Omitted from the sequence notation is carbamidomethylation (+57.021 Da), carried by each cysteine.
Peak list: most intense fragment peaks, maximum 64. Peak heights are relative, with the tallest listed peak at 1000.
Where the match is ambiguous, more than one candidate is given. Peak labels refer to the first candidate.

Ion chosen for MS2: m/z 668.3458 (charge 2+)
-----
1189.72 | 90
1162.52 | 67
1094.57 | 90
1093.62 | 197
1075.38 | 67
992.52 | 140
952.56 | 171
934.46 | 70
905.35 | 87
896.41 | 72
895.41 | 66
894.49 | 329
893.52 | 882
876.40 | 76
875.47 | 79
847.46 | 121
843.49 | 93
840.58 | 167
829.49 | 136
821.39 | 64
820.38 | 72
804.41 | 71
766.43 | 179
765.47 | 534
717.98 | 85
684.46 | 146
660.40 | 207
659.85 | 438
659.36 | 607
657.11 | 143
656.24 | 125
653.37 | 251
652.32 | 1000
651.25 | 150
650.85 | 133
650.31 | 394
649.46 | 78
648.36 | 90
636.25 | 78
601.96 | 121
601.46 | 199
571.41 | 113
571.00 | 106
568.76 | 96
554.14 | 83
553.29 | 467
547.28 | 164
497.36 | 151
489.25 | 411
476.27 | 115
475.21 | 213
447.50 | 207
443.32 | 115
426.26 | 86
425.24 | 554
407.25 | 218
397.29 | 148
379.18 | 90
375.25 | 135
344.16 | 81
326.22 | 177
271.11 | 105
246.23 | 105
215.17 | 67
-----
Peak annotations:
| m/z | ion |
|---|---|
| 215.17 | a2 |
| 246.23 | y2 |
| 326.22 | b3-H2O |
| 344.16 | b3 |
| 375.25 | y3 |
| 425.24 | b4-H2O |
| 426.26 | b4-H2O 13C |
| 443.32 | b4 |
| 447.50 | y7²⁺ |
| 489.25 | y4 |
| 547.28 | y9²⁺ |
| 553.29 | b5-H2O |
| 554.14 | b5-H2O 13C |
| 571.41 | b5 |
| 652.32 | y5 |
| 653.37 | y5 13C |
| 659.36 | p-H2O²⁺ |
| 684.46 | b6 |
| 765.47 | y6 |
| 766.43 | y6 13C |
| 829.49 | b7-H2O |
| 847.46 | b7 |
| 875.47 | y7-H2O |
| 893.52 | y7 |
| 894.49 | y7 13C |
| 992.52 | y8 |
| 1093.62 | y9 |
| 1094.57 | y9 13C |
| 1189.72 | y10-NH3 |
Interpretation: ELTVQIYNEAR [confident, 99%]
Modifications: none
Molecular formula: C58H94N16O20
Monoisotopic mass: 1334.6830 Da
Precursor error: -4.5 ppm
Intensity explained: 62%
Bonds covered: 8 of 10
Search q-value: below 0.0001
From protein: RNA helicase (AB1Y20_015818, A0AB34JYU7)
Residues: 356-366
Protein's organism: Prymnesium parvum
Precursor neutral mass: 1334.677 Da
Residues the ladder does not order: E1-L2, A10-R11

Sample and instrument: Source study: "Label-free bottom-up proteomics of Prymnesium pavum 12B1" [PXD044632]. organism=Prymnesium parvum. Sample conditions: strain: 12B1; material: lyophilized cell pellet; extract: tryptic peptides (urea/SDS lysate). Proteolytic enzyme: trypsin. Precursors were fragmented using CID; instrument: Orbitrap Fusion. Fragment tolerance: 0.5 m/z.